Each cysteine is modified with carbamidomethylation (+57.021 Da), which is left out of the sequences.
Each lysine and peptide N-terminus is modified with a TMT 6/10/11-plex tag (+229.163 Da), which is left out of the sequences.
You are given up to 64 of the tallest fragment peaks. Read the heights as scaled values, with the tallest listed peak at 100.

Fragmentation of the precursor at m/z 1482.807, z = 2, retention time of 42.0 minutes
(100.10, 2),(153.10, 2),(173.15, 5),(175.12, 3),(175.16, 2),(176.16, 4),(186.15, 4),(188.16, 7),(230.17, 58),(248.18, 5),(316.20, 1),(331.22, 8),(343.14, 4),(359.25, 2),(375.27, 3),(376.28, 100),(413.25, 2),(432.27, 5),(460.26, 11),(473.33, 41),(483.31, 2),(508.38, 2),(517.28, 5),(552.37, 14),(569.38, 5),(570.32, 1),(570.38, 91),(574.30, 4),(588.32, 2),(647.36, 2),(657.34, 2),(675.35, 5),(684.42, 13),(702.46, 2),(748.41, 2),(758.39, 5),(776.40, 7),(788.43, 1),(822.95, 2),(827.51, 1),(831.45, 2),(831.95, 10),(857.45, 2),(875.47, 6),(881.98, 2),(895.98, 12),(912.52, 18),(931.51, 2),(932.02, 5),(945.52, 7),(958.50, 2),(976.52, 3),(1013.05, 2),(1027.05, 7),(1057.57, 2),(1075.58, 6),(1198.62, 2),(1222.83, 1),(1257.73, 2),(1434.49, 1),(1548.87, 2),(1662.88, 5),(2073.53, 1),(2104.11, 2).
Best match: TEGGTTVTVKDDQVYPMNPPK
Confidence: firm
Not ruled out: n/a
Modifications: only the fixed ones | Formula: C122[13C]12H217N28[15N]3O41S | Monoisotopic mass: 2963.5883 Da | Backbone bonds with an ion: 17 of 20 | Protein's organism: Mus musculus | Precursor neutral mass: 2963.599 Da | Order taken from the database: K10-D12, P16-M17
Peak assignments:
- y1, 376.28
- y2, 473.33
- y3, 570.38
- y4, 684.42
- y6, 912.52
- b1, 331.22
- b2, 460.26
- b3, 517.28
- b4, 574.30
- b5, 675.35
- b6, 776.40
- b7, 875.47
- b8, 976.52
- b9, 1075.58
- b12++, 831.95
- b13++, 895.98
- b14++, 945.52
- b15++, 1027.05
- y1-NH3, 359.25
- y3-H2O, 552.37
- b5-H2O, 657.34
- b6-H2O, 758.39
- b7-H2O, 857.45
- b8-H2O, 958.50
- b9-H2O, 1057.57
- b12-H2O++, 822.95
- a2, 432.27
- a5, 647.36
- a6, 748.41
- int(PMN), 343.14
- int(KDD), 588.32
- whole tag, 230.17

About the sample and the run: Taxonomy: Mus musculus. Sample conditions: strain: C57BL/6 background; material: tibialis anterior muscle; health: mixed: healthy and Duchenne muscular dystrophy models; time: 16 weeks of age; multiplexed genotypes: wild type, mdx, mdx52 (3 mice each); fraction: IEF fraction 48. Digestion of the proteins employed trypsin. Measured on Q Exactive (HCD).